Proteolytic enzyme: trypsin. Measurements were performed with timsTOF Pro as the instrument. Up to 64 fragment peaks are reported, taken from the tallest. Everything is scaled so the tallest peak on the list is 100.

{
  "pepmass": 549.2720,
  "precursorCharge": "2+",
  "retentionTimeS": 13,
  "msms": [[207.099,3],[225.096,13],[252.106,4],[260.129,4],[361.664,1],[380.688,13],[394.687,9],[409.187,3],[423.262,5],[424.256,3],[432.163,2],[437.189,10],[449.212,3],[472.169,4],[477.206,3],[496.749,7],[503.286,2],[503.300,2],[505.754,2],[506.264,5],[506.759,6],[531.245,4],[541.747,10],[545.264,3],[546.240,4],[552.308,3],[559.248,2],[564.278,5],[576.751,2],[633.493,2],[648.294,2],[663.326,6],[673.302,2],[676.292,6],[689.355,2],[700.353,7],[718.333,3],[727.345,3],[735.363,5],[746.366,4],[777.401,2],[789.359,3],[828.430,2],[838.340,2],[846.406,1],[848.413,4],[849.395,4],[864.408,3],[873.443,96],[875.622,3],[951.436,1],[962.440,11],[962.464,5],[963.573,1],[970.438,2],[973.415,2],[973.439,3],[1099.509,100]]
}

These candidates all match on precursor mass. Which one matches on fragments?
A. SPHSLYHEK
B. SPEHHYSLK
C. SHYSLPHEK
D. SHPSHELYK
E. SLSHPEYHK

D; SHPSHELYK. Tally of matched b and y ions: 4 for A, 3 for B, 4 for C, 10 for D and 3 for E.

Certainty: almost certain
What each peak is: 873.443: y7+ | 225.096: b2+ | 394.687: b7++ | 496.749: y8-H2O++ | 564.278: internal-PSHEL | 423.262: y3+ | 546.240: b5+ | 409.187: b4+ | 552.308: y4+ | 505.754: y8++ | 689.355: y5+ | 951.436: b8+